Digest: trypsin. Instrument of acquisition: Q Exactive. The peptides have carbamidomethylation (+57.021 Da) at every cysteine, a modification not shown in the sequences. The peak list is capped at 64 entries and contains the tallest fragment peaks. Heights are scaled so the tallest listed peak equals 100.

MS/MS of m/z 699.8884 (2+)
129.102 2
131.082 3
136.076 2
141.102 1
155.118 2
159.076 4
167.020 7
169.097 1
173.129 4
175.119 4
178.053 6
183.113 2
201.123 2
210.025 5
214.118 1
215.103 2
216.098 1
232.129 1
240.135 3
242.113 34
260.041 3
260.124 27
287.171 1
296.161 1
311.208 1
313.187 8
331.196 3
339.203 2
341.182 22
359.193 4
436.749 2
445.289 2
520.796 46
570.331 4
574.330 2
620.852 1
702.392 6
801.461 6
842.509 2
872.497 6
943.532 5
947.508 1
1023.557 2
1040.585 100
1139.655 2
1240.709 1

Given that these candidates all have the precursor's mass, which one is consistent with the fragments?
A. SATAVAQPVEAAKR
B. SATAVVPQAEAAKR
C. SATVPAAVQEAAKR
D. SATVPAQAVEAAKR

C fits best. Series b and y, matched ions: 9 for A, 9 for B, 17 for C and 15 for D.

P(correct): 99%
Peak annotations: a2 at 131.082, internal PA-CO at 141.102, b2 at 159.076, internal PA at 169.097, internal TV-CO at 173.129, y1 at 175.119, internal TV-H2O at 183.113, internal TV at 201.123, a3 at 232.129, internal PAA at 240.135, b3-H2O at 242.113, b3 at 260.124, a4 at 331.196, internal VPAA at 339.203, b4-H2O at 341.182, b4 at 359.193, y8++ at 436.749, y4 at 445.289, y10++ at 520.796, y11++ at 570.331, y5 at 574.330, y12++ at 620.852, y6 at 702.392, y7 at 801.461, y8 at 872.497, y9 at 943.532, y10-NH3 at 1023.557, y10 at 1040.585, y11 at 1139.655, y12 at 1240.709